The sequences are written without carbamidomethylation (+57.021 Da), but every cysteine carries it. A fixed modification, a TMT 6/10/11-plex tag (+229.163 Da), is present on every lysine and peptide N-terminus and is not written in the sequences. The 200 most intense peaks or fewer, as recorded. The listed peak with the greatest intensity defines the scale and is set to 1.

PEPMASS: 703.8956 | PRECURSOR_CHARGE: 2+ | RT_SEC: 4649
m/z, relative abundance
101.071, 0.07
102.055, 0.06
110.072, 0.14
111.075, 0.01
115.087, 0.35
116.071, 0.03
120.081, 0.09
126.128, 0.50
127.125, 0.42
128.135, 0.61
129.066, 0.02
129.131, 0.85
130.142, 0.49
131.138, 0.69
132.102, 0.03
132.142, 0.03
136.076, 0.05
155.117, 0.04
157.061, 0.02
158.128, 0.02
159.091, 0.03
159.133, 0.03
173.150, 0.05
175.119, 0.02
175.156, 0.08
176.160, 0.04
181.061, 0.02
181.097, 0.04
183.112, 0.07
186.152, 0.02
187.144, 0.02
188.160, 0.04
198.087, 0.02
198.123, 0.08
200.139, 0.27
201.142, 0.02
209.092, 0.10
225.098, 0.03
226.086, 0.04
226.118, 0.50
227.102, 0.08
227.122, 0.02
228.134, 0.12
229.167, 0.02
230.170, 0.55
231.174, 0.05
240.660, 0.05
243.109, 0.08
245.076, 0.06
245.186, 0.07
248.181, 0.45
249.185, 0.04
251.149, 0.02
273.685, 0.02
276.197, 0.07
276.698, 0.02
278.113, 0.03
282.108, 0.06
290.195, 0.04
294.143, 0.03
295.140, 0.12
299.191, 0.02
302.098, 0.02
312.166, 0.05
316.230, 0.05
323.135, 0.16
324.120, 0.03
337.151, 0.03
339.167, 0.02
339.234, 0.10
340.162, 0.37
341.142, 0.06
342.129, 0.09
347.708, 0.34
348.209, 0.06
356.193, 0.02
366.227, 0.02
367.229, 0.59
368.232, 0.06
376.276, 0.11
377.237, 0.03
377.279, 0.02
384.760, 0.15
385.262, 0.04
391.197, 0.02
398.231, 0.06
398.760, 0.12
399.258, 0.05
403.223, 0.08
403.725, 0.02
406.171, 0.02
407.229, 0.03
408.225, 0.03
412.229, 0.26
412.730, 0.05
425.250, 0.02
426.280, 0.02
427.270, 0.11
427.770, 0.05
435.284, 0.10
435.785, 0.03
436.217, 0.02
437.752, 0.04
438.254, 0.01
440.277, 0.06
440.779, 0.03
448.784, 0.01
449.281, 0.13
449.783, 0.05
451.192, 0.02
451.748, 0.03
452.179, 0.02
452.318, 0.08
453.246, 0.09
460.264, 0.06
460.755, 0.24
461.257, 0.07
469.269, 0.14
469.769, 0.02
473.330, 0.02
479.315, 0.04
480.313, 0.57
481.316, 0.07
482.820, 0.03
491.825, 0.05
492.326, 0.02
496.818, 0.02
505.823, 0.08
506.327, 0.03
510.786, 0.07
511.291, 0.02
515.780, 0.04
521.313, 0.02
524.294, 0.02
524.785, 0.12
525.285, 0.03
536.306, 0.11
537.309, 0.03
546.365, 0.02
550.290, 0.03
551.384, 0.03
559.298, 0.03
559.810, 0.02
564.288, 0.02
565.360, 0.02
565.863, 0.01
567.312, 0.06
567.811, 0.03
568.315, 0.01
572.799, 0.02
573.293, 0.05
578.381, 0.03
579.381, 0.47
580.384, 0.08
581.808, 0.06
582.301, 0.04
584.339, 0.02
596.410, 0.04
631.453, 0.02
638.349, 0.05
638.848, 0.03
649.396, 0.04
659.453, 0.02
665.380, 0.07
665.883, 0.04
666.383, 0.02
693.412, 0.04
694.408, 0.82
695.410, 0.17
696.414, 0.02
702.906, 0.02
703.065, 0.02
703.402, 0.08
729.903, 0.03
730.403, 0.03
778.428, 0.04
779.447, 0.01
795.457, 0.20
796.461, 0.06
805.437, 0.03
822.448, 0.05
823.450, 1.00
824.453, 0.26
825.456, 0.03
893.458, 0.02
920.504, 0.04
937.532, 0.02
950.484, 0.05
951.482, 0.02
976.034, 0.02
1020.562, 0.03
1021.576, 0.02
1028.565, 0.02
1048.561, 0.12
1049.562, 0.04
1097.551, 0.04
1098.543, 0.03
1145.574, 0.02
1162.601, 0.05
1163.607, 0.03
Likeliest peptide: HLVDEPQNLI
Assignment confidence: high
PTMs: only the fixed ones
Molecular formula: C60[13C]4H104N15[15N]O19
Calculated mass: 1405.7768 Da
Protein: Albumin (ALB, P02769)
Position in protein: 402-411
Taxon: Bos taurus
Termini: one end was not made by the enzyme
Residues the ladder does not order: none
Ion assignments: y1 (132.102) | y2 (245.186) | y5 (584.339) | b1 (367.229) | b2 (480.313) | b3 (579.381) | b4 (694.408) | b5 (823.450) | b5 2+ (412.229) | b6 (920.504) | b6 2+ (460.755) | b7 (1048.561) | b7 2+ (524.785) | b8 (1162.601) | b8 2+ (581.808) | b9 2+ (638.349) | y5-NH3 (567.312) | b5-H2O (805.437) | b5-H2O 2+ (403.223) | b6-H2O 2+ (451.748) | b7-H2O 2+ (515.780) | b8-NH3 (1145.574) | b8-H2O 2+ (572.799) | b8-NH3 2+ (573.293) | a1 (339.234) | a2 (452.318) | a3 (551.384) | a5 (795.457) | a7 (1020.562) | int(PQ-CO) (198.123) | int(NL-CO) (200.139) | int(EP-H2O) (209.092) | int(PQ) (226.118) | int(EP) (227.102) | int(NL) (228.134) | int(QN) (243.109) | int(DE) (245.076) | int(DEP-H2O) (324.120) | int(PQN) (340.162) | int(DEP) (342.129) | int(QNL) (356.193) | int(PQNL) (453.246) | Imm-Q (101.071) | Imm-E (102.055) | Imm-H (110.072) | whole tag (230.170) | tag reporter (126.128) | tag reporter (127.125) | tag reporter (128.135) | tag reporter (129.131) | tag reporter (130.142) | tag reporter (131.138) | Imm-H isotope (111.075) | tag reporter isotope (132.142) | int(NL-CO) isotope (201.142) | int(PQ) isotope (227.122) | whole tag isotope (231.174) | b1 isotope (368.232) | b5-H2O 2+ isotope (403.725) | b5 2+ isotope (412.730) | b6 2+ isotope (461.257) | b2 isotope (481.316) | b7 2+ isotope (525.285) | y5-NH3 isotope (568.315) | b3 isotope (580.384) | b9 2+ isotope (638.848) | b4 isotope (695.410) | b4 2nd isotope (696.414) | a5 isotope (796.461) | b5 isotope (824.453) | b5 2nd isotope (825.456) | b7 isotope (1049.562) | b8 isotope (1163.607)

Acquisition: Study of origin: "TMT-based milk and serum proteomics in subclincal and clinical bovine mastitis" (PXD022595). Sample from Bos taurus. Naturally occurring bovine mastitis was studied by quantifying milk and serum proteome changes in healthy cows, cows with subclinical mastitis and cows with clinical mastitis. Samples from individual cows were TMT sixplex labelled together with a pooled internal standard and analysed by shotgun LC-MS/MS; these runs are the serum sets. The protease used was trypsin. Recorded on Q Exactive.